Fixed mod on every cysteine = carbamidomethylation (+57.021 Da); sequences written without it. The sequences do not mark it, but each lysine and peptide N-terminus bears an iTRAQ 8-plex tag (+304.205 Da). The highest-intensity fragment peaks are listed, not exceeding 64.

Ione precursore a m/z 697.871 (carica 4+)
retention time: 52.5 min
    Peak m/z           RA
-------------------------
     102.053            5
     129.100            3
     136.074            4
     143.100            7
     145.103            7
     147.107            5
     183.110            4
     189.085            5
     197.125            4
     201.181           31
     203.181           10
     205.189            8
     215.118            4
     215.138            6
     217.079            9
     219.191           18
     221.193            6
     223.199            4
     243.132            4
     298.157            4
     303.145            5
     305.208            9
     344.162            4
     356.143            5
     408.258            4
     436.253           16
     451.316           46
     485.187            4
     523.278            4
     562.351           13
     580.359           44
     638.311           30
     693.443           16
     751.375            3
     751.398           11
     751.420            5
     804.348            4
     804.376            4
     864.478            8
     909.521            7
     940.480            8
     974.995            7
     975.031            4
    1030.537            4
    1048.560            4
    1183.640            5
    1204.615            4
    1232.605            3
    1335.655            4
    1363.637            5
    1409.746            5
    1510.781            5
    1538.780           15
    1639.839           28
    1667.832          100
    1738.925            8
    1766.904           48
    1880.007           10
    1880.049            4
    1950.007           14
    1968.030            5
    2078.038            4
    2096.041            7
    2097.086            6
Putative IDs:
#1 MSDLIYRPEEEVLSELEK 0.99
Modifications: only the fixed ones
Molecular formula: C109[13C]14H202N28[15N]2O40S
Matched intensity: 67%
Bonds covered: 14 of 17
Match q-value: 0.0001
Fragment ions:
451.316 → y1
580.359 → y2
693.443 → y3
909.521 → y5
436.253 → b1
523.278 → b2
638.311 → b3
751.398 → b4
864.478 → b5
1183.640 → b7
1409.746 → b9
1538.780 → b10
1667.832 → b11
1766.904 → b12
1880.007 → b13
940.480 → b13++
2096.041 → b15
562.351 → y2-H2O
1950.007 → b14-NH3
974.995 → b14-H2O++
2078.038 → b15-H2O
408.258 → a1
1510.781 → a10
189.085 → int. SE-CO
215.138 → int. EL-CO
217.079 → int. SE
243.132 → int. EL
356.143 → int. PEE
485.187 → int. PEEE
136.074 → immonium Y

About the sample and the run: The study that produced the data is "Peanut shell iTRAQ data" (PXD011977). The sample comes from Arachis hypogaea. Sample details: run type: fraction series; material: shell; extract: high-pH reversed-phase peptide fraction; itraq channels: mixed treatment conditions. Proteolysis: trypsin. The spectra were recorded on TripleTOF 5600.